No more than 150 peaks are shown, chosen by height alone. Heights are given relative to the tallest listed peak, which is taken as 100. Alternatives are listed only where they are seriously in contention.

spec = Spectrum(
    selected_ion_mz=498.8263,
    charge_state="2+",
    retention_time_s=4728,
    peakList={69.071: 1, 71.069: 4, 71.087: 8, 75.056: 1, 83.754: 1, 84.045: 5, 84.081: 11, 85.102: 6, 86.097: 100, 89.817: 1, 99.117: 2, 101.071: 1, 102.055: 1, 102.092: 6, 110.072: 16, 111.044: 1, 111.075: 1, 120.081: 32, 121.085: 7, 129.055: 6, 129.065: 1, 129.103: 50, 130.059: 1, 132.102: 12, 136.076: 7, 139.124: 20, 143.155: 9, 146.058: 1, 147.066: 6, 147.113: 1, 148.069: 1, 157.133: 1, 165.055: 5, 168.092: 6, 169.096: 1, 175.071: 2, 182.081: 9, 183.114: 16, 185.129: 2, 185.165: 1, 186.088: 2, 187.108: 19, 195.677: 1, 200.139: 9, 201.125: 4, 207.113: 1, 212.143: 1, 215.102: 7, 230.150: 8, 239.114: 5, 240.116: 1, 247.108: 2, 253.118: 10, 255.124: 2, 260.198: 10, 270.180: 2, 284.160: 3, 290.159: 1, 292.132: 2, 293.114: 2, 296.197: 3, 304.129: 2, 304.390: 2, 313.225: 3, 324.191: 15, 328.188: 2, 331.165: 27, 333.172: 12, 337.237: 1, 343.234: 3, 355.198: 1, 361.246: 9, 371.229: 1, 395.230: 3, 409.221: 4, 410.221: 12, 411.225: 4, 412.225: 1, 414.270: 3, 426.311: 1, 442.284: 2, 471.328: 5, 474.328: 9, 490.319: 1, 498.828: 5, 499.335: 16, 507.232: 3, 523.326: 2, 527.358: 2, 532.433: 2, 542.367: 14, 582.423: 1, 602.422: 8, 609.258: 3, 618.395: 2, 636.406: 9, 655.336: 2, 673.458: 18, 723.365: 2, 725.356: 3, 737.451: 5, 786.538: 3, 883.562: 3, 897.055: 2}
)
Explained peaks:
- a1, 84.045
- K-NH3 immonium, 84.081
- L/I immonium, 86.097
- Q immonium, 101.071
- y1, 132.102
- a2, 183.114
- y2, 260.198
- a3, 296.197
- internal-IAK, 313.225
- b3, 324.191
- y6++, 337.237
- y3-H2O, 343.234
- y3, 361.246
- b4, 395.230
- internal-AKIT, 414.270
- internal-KITK, 471.328
- y4, 474.328
- precursor-NH3++, 490.319
- precursor++, 498.828
- b5, 523.326
- y5, 602.422
- b6-H2O, 618.395
- b6, 636.406
- y6, 673.458
- b7, 737.451
- y7, 786.538
Top hit: [-17.0265]-QVIAKITKL
Probability correct: 99%
Chemical formula: C47H85N11O12
Monoisotopic mass: 995.6379 Da
Precursor mass error: +0.1 ppm
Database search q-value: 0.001
Protein match: Ran-binding protein 17 (RANBP17, Q9H2T7)
Location: 109-117
Taxon: Homo sapiens
Observed mass: 995.638 Da

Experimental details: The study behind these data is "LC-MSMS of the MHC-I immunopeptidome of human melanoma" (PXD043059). Sample: Homo sapiens. Sample conditions: extract: MHC class I immunoprecipitated peptides. Sample preparation did not include digestion with a protease. Acquisition instrument: orbitrap.